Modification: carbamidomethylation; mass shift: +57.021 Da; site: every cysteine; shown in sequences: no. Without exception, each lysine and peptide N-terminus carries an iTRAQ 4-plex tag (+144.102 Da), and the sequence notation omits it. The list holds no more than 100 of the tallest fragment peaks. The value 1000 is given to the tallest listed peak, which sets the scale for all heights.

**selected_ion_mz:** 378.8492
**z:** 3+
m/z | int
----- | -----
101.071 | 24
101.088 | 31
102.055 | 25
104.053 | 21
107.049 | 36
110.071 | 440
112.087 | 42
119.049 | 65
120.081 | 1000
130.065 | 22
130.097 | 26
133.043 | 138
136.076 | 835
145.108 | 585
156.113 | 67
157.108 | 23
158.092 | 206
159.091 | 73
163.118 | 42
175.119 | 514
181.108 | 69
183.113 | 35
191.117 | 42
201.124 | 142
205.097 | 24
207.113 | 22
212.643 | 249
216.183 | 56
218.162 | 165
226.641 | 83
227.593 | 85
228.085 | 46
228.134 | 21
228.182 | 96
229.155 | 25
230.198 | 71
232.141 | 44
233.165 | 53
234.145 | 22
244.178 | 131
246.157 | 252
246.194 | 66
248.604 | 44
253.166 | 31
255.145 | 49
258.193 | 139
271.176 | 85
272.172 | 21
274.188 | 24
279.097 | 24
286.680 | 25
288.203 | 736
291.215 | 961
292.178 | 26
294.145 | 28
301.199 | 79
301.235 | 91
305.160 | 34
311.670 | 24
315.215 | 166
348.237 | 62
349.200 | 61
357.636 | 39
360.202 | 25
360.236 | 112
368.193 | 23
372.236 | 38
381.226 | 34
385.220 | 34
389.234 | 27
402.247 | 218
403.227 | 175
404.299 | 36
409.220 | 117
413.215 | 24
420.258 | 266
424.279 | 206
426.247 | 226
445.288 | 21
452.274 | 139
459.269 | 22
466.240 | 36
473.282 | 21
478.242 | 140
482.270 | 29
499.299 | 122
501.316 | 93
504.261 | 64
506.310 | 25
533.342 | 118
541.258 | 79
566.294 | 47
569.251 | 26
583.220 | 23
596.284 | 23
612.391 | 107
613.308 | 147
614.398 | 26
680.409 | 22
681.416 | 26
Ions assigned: 175.119 y1 +R; 288.203 y2 +L; 403.227 y3 +D; 566.294 y4 +Y; 246.157 b1 +T; 409.220 b2 +Y; 569.251 b3 +C; 157.108 y1-H2O; 158.092 y1-NH3; 271.176 y2-NH3; 385.220 y3-H2O; 218.162 a1; 381.226 a2; 541.258 a3; 112.087 immonium R-NH3; 133.043 immonium C(cam); 136.076 immonium Y; 145.108 tag ion
Best match: TYCYDLR, very strong
PTMs: only the fixed ones
Monoisotopic mass: 1133.5297 Da
Error: -3.5 ppm
Intensity explained: 35%
Bond coverage: 6 of 6
Protein match: Mitochondrial carrier homolog 2 (Mtch2, Q791V5)
Measured neutral mass: 1133.526 Da
Residues whose order the peaks leave open: none

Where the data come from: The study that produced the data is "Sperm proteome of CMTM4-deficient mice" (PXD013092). The sample comes from Mus musculus. The sample: material: sperm; itraq mix: Cmtm4 knockout and wild type. enzyme=trypsin. Spectra were acquired on Q Exactive.